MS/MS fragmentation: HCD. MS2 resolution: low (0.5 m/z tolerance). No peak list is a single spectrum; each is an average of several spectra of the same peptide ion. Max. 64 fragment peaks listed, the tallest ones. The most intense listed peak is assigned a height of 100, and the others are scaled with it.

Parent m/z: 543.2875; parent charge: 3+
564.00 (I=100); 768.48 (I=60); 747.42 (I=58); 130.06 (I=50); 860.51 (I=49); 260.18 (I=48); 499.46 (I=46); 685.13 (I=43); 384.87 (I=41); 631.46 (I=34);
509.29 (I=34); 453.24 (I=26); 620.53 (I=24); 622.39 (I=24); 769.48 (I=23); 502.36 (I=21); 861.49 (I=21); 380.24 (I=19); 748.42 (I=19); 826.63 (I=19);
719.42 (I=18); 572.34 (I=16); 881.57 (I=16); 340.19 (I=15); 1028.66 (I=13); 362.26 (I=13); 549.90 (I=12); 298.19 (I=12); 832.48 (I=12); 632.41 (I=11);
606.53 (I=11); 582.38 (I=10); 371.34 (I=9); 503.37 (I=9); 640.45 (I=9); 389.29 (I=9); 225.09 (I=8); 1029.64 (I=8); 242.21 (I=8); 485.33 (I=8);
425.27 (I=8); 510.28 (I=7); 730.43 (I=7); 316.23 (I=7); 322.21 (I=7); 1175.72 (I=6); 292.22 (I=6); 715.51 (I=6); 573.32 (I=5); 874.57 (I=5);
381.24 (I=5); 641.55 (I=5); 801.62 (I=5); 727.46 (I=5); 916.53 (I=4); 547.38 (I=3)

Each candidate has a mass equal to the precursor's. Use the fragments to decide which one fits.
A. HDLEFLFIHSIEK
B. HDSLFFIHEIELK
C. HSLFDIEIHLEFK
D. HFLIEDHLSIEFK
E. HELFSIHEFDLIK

The answer is B. Ion types: b and y; matched: 3 for A, 18 for B, 4 for C, 2 for D and 4 for E.

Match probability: 99%
Matched peaks: 225.09 [a2]; 242.21 [y2-H2O]; 260.18 [y2]; 316.23 [y5++]; 322.21 [b3-H2O]; 340.19 [b3]; 371.34 [y3-H2O]; 384.87 [y6++]; 389.29 [y3]; 425.27 [a4]; 453.24 [b4]; 485.33 [y4-NH3]; 499.46 [b8++]; 502.36 [y4]; 503.37 [y4 isotope]; 564.00 [b9++]; 572.34 [a5]; 582.38 [b5-H2O]; 620.53 [b10++]; 631.46 [y5]; 632.41 [y5 isotope]; 685.13 [b11++]; 747.42 [b6]; 748.42 [b6 isotope]; 768.48 [y6]; 769.48 [y6 isotope]; 860.51 [b7]; 861.49 [b7 isotope]; 881.57 [y7]; 1028.66 [y8]; 1029.64 [y8 isotope]; 1175.72 [y9]